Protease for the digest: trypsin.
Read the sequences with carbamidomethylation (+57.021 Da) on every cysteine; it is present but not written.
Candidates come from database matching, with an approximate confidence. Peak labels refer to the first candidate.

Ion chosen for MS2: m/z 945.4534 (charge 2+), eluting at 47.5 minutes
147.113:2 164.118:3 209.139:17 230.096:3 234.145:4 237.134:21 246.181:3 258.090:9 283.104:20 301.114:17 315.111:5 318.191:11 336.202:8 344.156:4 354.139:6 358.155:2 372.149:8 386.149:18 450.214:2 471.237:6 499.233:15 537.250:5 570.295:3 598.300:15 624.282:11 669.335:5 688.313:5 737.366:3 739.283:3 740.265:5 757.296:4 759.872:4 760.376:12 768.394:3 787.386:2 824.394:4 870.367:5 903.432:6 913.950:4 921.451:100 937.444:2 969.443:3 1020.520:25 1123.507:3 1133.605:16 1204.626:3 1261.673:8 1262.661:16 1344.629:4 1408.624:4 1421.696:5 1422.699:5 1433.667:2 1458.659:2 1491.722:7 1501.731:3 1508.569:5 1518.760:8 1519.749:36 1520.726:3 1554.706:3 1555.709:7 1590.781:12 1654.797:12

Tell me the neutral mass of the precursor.
Multiplying (m/z − 1.00728) by 2 gives a neutral mass of 1888.892 Da.

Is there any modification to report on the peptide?
No modifications to list.

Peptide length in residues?
19 residues long.

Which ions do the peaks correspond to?
147.11 is y1 | 230.10 is PC-CO internal | 234.15 is y2 | 258.09 is PC internal | 283.10 is b3-H2O | 301.11 is b3 | 315.11 is PCG internal | 344.16 is a4 | 354.14 is b4-H2O | 372.15 is b4 | 386.15 is APCG internal | 450.21 is y4 | 499.23 is PCGAI internal | 537.25 is y5 | 598.30 is PCGAIV internal | 624.28 is y6 | 737.37 is y7 | 739.28 is b8-H2O | 740.27 is b8-NH3 | 757.30 is b8 | 759.87 is y15 2+ | 824.39 is y8 | 870.37 is b9 | 903.43 is y9-H2O | 921.45 is y9 | 969.44 is b10 | 1020.52 is y10 | 1133.61 is y11 | 1204.63 is y12 | 1261.67 is y13 | 1421.70 is y14 | 1422.70 is y14 13C | 1501.73 is y15-NH3 | 1518.76 is y15

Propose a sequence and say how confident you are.
EGNAPCGAIVPSLSSTDSK
Match confidence: 99%

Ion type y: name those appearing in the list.
y1, y2, y4, y5, y6, y7, y8, y9, y10, y11, y12, y13, y14 and y15.

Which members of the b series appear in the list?
b3, b4, b8, b9 and b10.